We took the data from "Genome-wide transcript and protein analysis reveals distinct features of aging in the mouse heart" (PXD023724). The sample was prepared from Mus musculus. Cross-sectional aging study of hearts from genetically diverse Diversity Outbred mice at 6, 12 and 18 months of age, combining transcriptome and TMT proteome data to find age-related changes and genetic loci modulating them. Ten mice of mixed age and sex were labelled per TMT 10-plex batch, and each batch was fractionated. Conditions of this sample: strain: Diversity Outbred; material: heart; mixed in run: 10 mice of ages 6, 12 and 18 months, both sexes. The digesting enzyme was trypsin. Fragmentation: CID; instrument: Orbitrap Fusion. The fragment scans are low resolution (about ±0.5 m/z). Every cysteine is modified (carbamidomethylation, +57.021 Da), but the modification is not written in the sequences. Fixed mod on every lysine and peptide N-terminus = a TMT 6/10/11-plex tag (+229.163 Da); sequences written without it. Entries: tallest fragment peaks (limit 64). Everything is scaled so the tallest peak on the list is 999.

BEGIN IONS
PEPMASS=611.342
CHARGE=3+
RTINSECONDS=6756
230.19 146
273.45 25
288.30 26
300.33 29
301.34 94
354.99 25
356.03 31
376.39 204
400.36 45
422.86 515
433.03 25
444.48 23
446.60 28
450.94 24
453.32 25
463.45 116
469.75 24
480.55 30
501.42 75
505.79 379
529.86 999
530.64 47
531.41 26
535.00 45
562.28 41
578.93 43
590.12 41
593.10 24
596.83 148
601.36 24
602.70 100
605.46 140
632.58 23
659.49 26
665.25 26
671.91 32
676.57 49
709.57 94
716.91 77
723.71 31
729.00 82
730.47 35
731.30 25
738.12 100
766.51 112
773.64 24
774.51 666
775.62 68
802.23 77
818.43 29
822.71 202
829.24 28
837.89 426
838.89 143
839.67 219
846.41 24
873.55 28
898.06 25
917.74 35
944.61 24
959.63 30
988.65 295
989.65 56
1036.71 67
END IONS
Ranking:
  AVTGTDVDIVFSK and a sodium ion in place of a proton (+21.982 Da), position not fixed by the fragments (0.90)
Protein match: Tubulin polymerization-promoting protein family member 3 (Tppp3, Q9CRB6)
Location: 49-61
Organism: Mus musculus
Precursor neutral mass: 1831.004 Da
Marked peaks: 301.34 b1, 376.39 y1, 400.36 b2, 463.45 y2, 480.55 y6²⁺, 501.42 b3, 505.79 b8²⁺, 529.86 y7²⁺, 605.46 precursor-H2O³⁺, 659.49 b5, 709.57 y4, 729.00 b12²⁺, 766.51 y12²⁺, 774.51 b6, 775.62 b6 M+1, 822.71 y5, 873.55 b7, 959.63 y6